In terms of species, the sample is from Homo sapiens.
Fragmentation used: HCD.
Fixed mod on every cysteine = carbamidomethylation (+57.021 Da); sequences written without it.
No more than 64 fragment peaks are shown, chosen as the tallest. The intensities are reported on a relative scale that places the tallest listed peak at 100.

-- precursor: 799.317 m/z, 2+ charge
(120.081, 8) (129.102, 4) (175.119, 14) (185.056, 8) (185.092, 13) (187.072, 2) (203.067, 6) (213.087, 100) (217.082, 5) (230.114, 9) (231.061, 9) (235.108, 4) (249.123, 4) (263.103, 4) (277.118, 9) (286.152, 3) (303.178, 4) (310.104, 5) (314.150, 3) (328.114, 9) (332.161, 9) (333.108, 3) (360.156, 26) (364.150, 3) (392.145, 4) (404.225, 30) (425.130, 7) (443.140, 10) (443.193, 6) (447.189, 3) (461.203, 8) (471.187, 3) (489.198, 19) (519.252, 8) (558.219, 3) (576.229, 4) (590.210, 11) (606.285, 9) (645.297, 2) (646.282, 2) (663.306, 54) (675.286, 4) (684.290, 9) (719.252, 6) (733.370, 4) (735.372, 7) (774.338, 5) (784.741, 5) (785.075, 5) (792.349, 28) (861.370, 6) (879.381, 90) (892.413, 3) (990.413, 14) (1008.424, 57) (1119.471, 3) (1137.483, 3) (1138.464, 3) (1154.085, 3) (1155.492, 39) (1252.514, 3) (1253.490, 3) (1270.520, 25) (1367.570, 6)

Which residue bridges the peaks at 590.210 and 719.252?
Observed 129.042, residue mass 129.043, matched to glutamate (E).

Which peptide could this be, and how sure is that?
DDPDFESEGSDTQR - 99%

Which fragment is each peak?
* 175.119 = y1
* 303.178 = y2
* 404.225 = y3
* 519.252 = y4
* 606.285 = y5
* 663.306 = y6
* 792.349 = y7
* 879.381 = y8
* 1008.424 = y9
* 1155.492 = y10
* 1270.520 = y11
* 1367.570 = y12
* 684.290 = y12++
* 231.061 = b2
* 328.114 = b3
* 443.140 = b4
* 590.210 = b5
* 719.252 = b6
* 286.152 = y2-NH3
* 645.297 = y6-H2O
* 646.282 = y6-NH3
* 774.338 = y7-H2O
* 861.370 = y8-H2O
* 990.413 = y9-H2O
* 1137.483 = y10-H2O
* 1138.464 = y10-NH3
* 1252.514 = y11-H2O
* 1253.490 = y11-NH3
* 675.286 = y12-H2O++
* 310.104 = b3-H2O
* 425.130 = b4-H2O
* 203.067 = a2
* 185.092 = DP-CO internal
* 187.072 = EG internal
* 213.087 = DP internal
* 217.082 = ES internal
* 230.114 = TQ internal
* 235.108 = DF-CO internal
* 249.123 = FE-CO internal
* 263.103 = DF internal
* 277.118 = FE internal
* 360.156 = PDF internal
* 364.150 = FES internal
* 392.145 = DFE internal
* 489.198 = PDFE internal
* 576.229 = PDFES internal
* 120.081 = immonium F

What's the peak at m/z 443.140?
You are looking at b4 at m/z 443.140, which corresponds to the first 4 residues (DDPD), charge 1+.

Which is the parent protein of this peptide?
Rab-like protein 6 (RABL6, Q3YEC7), residues 571 to 584.